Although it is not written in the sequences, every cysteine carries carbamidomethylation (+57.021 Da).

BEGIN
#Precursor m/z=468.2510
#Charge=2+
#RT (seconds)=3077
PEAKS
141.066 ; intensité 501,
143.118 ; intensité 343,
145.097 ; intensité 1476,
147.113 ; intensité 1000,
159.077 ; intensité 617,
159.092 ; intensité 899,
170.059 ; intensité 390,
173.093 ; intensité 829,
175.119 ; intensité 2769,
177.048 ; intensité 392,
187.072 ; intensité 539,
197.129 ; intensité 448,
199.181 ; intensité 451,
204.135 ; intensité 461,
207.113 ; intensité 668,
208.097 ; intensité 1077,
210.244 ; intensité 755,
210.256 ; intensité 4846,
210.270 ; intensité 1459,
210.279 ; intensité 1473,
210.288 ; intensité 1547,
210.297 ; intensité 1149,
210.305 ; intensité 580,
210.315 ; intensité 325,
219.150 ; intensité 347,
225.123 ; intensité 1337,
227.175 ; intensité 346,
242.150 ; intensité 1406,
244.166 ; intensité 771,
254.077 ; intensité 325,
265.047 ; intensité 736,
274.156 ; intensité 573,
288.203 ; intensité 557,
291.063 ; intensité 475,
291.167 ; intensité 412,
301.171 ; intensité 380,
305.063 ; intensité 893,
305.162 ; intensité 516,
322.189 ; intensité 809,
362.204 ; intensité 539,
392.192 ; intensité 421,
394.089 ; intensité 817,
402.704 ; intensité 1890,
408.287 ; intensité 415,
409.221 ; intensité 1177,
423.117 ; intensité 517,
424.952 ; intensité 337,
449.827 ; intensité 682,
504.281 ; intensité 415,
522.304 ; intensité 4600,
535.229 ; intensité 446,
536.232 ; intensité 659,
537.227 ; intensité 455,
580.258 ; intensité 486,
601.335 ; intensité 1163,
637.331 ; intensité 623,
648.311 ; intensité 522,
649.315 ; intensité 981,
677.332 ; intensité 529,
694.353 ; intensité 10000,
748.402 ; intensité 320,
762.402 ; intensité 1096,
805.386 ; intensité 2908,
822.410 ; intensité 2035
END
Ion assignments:
175.119: y1
225.123: b2-NH3
242.150: b2
305.162: y2-NH3
322.189: y2
392.192: y3-NH3
402.704: y7-H2O^2
409.221: y3
522.304: y4
637.331: y5
677.332: y6-NH3
694.353: y6
805.386: y7-NH3
822.410: y7
Call: LQGDLSFR (confidence 99%)
Mods: none
Precursor error: +0.2 ppm
Backbone bonds with an ion: 7 of 7
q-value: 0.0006
Precursor neutral mass: 934.487 Da

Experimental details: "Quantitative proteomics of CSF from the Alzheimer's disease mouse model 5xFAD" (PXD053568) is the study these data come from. The sample was sourced from Mus musculus. The sample: material: cerebrospinal fluid. Digestion was done with trypsin. Spectra were recorded on Q Exactive HF using HCD fragmentation.